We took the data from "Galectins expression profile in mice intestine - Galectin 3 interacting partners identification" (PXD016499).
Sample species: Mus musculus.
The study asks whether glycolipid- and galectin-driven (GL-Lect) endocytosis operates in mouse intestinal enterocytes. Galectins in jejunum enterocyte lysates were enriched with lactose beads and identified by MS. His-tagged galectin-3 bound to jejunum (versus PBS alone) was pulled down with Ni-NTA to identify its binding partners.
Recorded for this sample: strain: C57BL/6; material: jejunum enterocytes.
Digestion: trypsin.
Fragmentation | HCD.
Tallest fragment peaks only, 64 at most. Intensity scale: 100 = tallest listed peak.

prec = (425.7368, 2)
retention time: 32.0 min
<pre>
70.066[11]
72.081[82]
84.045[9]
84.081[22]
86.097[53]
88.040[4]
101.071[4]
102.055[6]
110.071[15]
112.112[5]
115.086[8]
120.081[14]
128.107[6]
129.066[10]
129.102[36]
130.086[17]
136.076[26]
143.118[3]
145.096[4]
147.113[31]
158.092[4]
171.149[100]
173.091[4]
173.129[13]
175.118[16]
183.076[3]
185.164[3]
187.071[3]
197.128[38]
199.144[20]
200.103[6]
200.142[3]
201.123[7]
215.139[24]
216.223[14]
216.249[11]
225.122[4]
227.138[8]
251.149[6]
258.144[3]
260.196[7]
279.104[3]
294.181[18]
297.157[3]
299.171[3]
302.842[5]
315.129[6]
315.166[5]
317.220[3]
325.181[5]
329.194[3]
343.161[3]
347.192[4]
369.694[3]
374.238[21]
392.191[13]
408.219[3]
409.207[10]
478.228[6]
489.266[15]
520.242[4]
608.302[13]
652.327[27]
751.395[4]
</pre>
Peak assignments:
- 147.113: y1+
- 260.196: y2+
- 317.220: y3+
- 374.238: y4+
- 489.266: y5+
- 652.327: y6+
- 751.395: y7+
- 199.144: b2+
- 129.102: y1-H2O+
- 130.086: y1-NH3+
- 171.149: a2+
- 343.161: int N(deam)GGI
- 72.081: immonium V
- 84.081: immonium K-NH3
- 86.097: immonium L/I
- 136.076: immonium Y
Best hit: VVYN(deam)GGIK
Probability correct: 99%
Not ruled out: n/a
Mods: deamidation on N4
Theoretical neutral mass: 849.4596 Da
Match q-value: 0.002
Species: Mus musculus